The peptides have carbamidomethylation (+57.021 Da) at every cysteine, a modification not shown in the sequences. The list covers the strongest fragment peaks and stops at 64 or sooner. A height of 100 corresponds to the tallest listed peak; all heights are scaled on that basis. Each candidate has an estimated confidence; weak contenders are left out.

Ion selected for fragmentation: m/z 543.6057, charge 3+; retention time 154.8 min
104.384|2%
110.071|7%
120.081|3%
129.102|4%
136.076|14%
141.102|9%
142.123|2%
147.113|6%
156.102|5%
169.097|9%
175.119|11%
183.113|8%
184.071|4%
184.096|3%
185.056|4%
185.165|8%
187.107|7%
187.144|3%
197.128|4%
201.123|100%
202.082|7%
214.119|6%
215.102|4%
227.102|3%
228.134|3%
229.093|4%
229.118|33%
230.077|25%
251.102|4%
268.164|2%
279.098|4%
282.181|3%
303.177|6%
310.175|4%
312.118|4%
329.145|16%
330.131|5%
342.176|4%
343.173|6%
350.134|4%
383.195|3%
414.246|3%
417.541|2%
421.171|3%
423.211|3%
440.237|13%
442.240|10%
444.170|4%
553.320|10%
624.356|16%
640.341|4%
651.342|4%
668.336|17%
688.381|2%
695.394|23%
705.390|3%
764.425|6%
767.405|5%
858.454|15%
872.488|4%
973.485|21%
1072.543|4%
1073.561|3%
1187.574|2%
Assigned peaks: 110.071 imm(H); 136.076 imm(Y); 175.119 y1; 187.107 DV-CO internal; 201.123 a2; 202.082 ND-CO internal; 214.119 VN internal; 215.102 DV internal; 229.118 b2; 230.077 ND internal; 251.102 DY-CO internal; 279.098 DY internal; 303.177 y2; 310.175 b3-H2O; 329.145 VND internal; 330.131 DVD internal; 350.134 DYA internal; 421.171 DYAA internal; 423.211 y3-NH3; 440.237 y3; 444.170 NDVD internal; 553.320 y4; 624.356 y5; 695.394 y6; 858.454 y7; 973.485 y8; 1072.543 y9; 1187.574 y10
ID: DLVNDVDYAALHQR (99%)
Modifications: none
Molecular formula: C70H109N21O24
Mass error: -0.1 ppm
Cleavages seen: 11 of 13
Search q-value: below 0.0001
Organism: Bordetella bronchiseptica
Measured neutral mass: 1627.795 Da
Likely co-fragmented peptide: RGEVPEVVLNNLYK/3 at m/z 543.97, with 147.113 y1; 343.173 b3; 442.240 b4; 651.342 y5; 668.336 b6; 764.425 y6; 767.405 b7

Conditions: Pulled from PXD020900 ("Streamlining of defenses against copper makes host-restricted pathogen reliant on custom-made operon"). The origin of the sample is Bordetella bronchiseptica. Sample conditions: material: cells; medium: Stainer-Scholte medium. Proteins were digested with trypsin. Instrument | Q Exactive.